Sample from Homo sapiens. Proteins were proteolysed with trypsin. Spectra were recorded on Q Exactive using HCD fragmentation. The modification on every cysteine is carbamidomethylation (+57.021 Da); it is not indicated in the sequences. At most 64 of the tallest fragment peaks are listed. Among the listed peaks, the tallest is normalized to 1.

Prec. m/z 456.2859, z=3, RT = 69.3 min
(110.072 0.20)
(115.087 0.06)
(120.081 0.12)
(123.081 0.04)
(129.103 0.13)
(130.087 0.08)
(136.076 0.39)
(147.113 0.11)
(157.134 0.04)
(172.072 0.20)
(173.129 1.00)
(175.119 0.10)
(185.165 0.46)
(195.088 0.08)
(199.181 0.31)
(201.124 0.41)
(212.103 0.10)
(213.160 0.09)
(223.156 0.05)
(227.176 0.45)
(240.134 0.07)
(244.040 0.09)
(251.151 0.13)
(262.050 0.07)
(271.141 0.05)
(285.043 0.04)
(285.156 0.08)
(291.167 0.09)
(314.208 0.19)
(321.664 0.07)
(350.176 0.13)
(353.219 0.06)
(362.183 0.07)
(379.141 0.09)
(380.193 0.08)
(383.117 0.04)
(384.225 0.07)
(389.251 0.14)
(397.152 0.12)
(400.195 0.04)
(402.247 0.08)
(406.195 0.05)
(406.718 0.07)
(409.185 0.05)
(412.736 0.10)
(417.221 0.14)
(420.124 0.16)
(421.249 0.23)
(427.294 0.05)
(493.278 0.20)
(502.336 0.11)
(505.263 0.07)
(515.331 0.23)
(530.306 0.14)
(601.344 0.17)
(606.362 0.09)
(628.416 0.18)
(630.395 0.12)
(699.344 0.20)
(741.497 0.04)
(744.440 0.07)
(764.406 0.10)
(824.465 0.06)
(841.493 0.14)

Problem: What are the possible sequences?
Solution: SLLLVPNGALK[+114.0429]K, 99%

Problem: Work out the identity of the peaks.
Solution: 129.10 = y1-H2O | 130.09 = y1-NH3 | 147.11 = y1 | 173.13 = a2 | 201.12 = b2 | 314.21 = b3 | 389.25 = y2 | 412.74 = y7-NH3^2 | 421.25 = y7^2 | 427.29 = b4 | 502.34 = y3 | 630.40 = y5 | 744.44 = y6 | 824.47 = y7-NH3 | 841.49 = y7
Likely also present: HLEIIYAINQR [z=3] - 175.12 = y1 | 251.15 = b2 | 380.19 = b3 | 417.22 = y3 | 493.28 = b4 | 530.31 = y4 | 601.34 = y5 | 606.36 = b5 | 764.41 = y6